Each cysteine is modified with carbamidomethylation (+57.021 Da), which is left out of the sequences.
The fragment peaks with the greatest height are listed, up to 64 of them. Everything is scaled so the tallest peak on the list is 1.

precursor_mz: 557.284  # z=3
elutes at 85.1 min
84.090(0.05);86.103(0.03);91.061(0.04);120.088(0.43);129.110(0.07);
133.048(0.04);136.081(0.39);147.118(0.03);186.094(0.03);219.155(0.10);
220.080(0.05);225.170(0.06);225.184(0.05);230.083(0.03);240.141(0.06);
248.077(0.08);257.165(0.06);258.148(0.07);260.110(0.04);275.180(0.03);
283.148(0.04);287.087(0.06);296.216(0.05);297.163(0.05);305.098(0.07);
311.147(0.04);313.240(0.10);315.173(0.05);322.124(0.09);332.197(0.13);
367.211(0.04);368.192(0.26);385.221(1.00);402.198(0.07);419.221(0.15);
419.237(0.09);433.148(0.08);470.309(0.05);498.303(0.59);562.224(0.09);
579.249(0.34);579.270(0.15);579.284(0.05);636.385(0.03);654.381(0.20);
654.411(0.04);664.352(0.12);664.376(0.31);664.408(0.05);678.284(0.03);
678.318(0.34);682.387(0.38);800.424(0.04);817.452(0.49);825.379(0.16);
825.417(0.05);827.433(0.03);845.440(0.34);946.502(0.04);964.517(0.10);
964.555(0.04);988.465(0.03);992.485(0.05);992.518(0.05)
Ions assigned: y1 +K = 147.118; y2 +Q = 275.180; y3 +G = 332.197; y4 +S = 419.221; y5 +C = 579.249; y6 +V = 678.318; y7 +F = 825.379; y8 +Y = 988.465; b3 +RLD = 385.221; b4 +I = 498.303; b6 +PS = 682.387; b7 +Y = 845.440; b8 +F = 992.518; y2-H2O = 257.165; y2-NH3 = 258.148; y3-NH3 = 315.173; y4-NH3 = 402.198; y5-NH3 = 562.224; b3-H2O = 367.211; b3-NH3 = 368.192; b6-H2O = 664.376; b7-H2O = 827.433; a1 = 129.110; a4 = 470.309; a7 = 817.452; a8 = 964.517; internal VC = 260.110; internal CSGQ = 433.148
Candidate sequences:
1. RLDIPSYFVCSGQK	99%
Modifications: only the fixed ones
Theoretical neutral mass: 1668.8294 Da
Bonds covered: 10 of 13
Protein match: Small ribosomal subunit protein uS4 (rpsD, A0A0L0PYY2)
Position in protein: 131-144
Protein's organism: Helicobacter pylori

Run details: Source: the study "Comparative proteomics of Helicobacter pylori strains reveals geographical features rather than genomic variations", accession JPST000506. Recorded for this sample: organism: Helicobacter pylori. The proteins were cleaved with trypsin.